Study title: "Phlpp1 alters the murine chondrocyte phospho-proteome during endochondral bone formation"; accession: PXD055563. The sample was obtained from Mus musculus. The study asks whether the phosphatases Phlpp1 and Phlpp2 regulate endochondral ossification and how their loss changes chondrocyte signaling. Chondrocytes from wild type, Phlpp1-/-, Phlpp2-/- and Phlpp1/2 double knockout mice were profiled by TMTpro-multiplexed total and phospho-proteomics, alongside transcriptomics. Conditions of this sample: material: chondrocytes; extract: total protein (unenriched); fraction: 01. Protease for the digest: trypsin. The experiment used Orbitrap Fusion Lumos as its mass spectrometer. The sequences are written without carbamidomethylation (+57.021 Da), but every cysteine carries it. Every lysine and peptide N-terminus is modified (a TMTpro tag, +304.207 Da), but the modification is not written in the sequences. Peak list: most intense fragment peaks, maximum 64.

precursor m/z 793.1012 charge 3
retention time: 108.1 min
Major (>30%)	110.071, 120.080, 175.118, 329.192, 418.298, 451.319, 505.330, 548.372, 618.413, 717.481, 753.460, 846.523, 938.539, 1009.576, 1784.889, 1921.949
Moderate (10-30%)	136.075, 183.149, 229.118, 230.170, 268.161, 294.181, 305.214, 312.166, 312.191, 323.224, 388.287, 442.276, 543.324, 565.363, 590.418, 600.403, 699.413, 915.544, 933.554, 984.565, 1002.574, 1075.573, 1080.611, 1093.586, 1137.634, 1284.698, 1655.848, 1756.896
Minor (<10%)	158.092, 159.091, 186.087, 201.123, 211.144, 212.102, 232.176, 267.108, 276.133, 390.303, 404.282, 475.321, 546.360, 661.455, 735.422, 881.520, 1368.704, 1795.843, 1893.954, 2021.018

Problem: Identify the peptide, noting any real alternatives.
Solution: ISIVESCFGAAGQPLTIPGR - 0.99

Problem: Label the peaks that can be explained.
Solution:
329.192  y3+
717.481  b4+
618.413  b3+
753.460  y7+
846.523  b5+
938.539  y9+
120.080  immonium F
418.298  b1+
505.330  b2+
1009.576  y10+
175.118  y1+
305.214  intact tag
1137.634  y12+
294.181  int(PLT-H2O)
312.166  y3-NH3+
933.554  b6+
543.324  y5+
915.544  b6-H2O+
442.276  y4+
183.149  int(PL-CO)
600.403  b3-H2O+
229.118  int(VE)
312.191  int(PLT)
1093.586  b7+
1080.611  y11+
1284.698  y13+
1075.573  b7-H2O+
590.418  a3+
390.303  a1+
201.123  int(SI)
881.520  y8+
211.144  int(PL)
276.133  int(FGA)
186.087  int(GQ)
158.092  y1-NH3+
1368.704  b10+

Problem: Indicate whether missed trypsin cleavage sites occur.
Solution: No missed sites.